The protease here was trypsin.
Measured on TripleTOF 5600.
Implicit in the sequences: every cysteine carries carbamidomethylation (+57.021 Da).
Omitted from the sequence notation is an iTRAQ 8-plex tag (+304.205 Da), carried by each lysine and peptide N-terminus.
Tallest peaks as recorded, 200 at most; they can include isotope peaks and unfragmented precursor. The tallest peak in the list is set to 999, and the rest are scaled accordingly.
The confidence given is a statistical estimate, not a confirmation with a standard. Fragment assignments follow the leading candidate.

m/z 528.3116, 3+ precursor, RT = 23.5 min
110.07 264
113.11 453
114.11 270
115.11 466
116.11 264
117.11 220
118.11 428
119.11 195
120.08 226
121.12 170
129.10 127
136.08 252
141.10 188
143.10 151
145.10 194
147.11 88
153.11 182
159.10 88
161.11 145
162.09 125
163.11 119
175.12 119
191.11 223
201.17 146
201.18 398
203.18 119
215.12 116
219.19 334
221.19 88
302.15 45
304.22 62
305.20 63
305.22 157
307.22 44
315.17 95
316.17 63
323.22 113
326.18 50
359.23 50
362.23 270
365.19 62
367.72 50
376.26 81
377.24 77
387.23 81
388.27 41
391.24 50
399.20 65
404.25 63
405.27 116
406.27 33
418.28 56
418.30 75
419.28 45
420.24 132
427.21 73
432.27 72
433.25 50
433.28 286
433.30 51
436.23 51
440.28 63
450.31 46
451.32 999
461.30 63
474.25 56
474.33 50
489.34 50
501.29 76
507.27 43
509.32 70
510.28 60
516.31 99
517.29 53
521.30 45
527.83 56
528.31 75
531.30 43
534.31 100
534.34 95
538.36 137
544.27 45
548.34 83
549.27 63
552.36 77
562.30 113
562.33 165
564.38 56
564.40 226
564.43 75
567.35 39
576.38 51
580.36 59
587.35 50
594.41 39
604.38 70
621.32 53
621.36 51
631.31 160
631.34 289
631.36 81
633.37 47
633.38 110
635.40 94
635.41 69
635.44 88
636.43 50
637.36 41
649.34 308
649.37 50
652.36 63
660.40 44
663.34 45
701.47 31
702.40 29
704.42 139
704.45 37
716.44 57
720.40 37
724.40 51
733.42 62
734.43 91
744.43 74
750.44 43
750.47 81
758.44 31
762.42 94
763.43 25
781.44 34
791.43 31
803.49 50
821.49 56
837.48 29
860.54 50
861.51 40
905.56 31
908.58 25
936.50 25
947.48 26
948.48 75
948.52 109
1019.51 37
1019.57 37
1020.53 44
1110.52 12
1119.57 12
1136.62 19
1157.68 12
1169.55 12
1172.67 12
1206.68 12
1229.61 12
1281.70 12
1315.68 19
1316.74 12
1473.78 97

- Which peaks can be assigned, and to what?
  451.32: y1 +K, 564.40: y2 +L, 635.44: y3 +A, 750.47: y4 +D, 821.49: y5 +A, 362.23: b1 +G, 433.28: b2 +A, 562.30: b3 +E, 649.34: b4 +S, 762.42: b5 +I, 948.48: b7 +AD, 1019.51: b8 +A, 803.49: y5-H2O, 631.34: b4-H2O, 744.43: b5-H2O, 534.31: a3, 734.43: a5, 113.11: tag reporter, 114.11: tag reporter, 115.11: tag reporter, 116.11: tag reporter, 117.11: tag reporter, 118.11: tag reporter, 119.11: tag reporter, 121.12: tag reporter, 763.43: b5 isotope

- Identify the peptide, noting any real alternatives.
  GAESIADALK
Confidence: 99%

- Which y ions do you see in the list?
  y1, y2, y3, y4 and y5.

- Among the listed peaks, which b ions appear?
  b1, b2, b3, b4, b5, b7 and b8.

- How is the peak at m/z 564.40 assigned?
  That peak, m/z 564.40, is y2: the last 2 residues (LK), charge 1+.

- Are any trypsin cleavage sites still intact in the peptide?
  There are none.